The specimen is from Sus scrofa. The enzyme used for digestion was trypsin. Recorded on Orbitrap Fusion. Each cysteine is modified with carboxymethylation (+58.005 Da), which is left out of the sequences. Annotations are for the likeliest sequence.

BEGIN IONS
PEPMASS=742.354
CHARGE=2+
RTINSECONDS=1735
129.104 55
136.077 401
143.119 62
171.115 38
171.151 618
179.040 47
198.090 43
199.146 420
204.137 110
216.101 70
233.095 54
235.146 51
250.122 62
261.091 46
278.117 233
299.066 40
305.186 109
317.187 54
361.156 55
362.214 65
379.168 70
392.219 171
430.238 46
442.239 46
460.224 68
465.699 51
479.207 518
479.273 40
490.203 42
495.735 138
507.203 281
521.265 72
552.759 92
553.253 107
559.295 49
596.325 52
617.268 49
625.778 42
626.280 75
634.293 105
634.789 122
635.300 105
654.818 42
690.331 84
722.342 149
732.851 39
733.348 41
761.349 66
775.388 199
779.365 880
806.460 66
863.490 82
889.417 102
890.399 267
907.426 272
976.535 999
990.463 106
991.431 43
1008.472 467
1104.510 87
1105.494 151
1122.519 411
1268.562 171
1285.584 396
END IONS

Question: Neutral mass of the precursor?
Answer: Result 1482.693 Da; calc: (m/z − 1.00728) × 2.

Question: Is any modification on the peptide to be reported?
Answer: No reportable modification.

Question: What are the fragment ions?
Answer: 204.14 y2, 305.19 y3, 392.22 y4, 521.27 y5, 635.30 y6, 722.34 y7, 779.37 y8, 907.43 y9, 1008.47 y10, 1122.52 y11, 1285.58 y12, 199.15 b2, 362.21 b3, 129.10 y1-18, 761.35 y8-18, 889.42 y9-18, 890.40 y9-17, 990.46 y10-18, 495.74 y10-18^2+, 1104.51 y11-18, 1105.49 y11-17, 552.76 y11-18^2+, 553.25 y11-17^2+, 1268.56 y12-17, 634.29 y12-18^2+, 634.79 y12-17^2+, 559.30 b5-18, 171.15 a2, 198.09 internal NT-18, 216.10 internal NT, 250.12 internal YN-28, 278.12 internal YN, 361.16 internal YNT-18, 379.17 internal YNT, 136.08 Imm-Y

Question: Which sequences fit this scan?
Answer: VVYNTQGSNESTGK (prob. 99%)

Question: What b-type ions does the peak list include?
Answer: b2 and b3.

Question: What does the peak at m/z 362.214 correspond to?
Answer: The peak at m/z 362.214 is assigned to b3, which represents the first 3 residues (VVY), charge 1+.

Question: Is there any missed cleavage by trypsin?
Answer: Zero.